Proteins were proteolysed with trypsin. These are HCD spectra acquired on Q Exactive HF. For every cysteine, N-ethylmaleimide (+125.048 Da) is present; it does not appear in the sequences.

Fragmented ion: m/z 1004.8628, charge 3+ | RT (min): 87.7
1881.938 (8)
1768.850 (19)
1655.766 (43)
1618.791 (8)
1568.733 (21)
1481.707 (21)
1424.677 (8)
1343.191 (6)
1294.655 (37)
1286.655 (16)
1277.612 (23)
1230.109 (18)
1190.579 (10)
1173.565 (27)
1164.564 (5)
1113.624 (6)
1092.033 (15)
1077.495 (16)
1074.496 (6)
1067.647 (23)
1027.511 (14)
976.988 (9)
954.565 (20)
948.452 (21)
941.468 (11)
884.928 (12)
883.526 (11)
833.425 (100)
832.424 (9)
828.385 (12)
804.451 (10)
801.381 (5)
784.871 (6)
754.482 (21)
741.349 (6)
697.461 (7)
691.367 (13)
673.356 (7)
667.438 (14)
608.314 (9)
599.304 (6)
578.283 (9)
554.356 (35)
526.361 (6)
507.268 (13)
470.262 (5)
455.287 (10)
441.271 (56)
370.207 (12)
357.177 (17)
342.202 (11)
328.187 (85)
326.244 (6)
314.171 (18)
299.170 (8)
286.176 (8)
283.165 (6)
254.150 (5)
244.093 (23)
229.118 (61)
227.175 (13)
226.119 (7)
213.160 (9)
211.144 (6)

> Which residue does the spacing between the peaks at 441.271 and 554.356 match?
Here the gap is 113.085, a match for leucine or isoleucine (L/I) with its residue mass of 113.084.

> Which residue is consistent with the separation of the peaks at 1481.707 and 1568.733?
Delta = 87.026; match: serine (S) (residue mass 87.032).

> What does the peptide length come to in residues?
The peptide is 27 residues long.

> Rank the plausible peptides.
  DLVILLYETALLSSGFSLEDPQTHANR[+10.0083] | 90%

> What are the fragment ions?
int LV 213.16, int PQ 226.12, int IL 227.18, b_2 229.12, int TAL 286.18, y_2 299.17, int LVI 326.24, b_3 328.19, y_3 370.21, b_4 441.27, y_4 507.27, a_5 526.36, b_5 554.36, y_5 608.31, b_6 667.44, y_13++ 741.35, y_14++ 784.87, y_15++ 828.39, y_7 833.43, y_16++ 884.93, y_17++ 941.47, y_8 948.45, y_18++ 976.99, y_19++ 1027.51, y_9 1077.50, y_20++ 1092.03, b_10-H2O 1113.62, y_21-H2O++ 1164.56, y_21++ 1173.57, y_10 1190.58, y_22++ 1230.11, y_11 1277.61, y_23++ 1286.66, y_24++ 1343.19, y_12 1424.68, y_13 1481.71, y_14 1568.73, y_15 1655.77, y_16 1768.85, y_17 1881.94

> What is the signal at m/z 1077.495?
What appears at m/z 1077.495 is y_9, namely the last 9 residues (EDPQTHANR), charge 1+.

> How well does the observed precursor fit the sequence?
Referenced to the computed m/z of 1004.8566, the error is +6.2 ppm.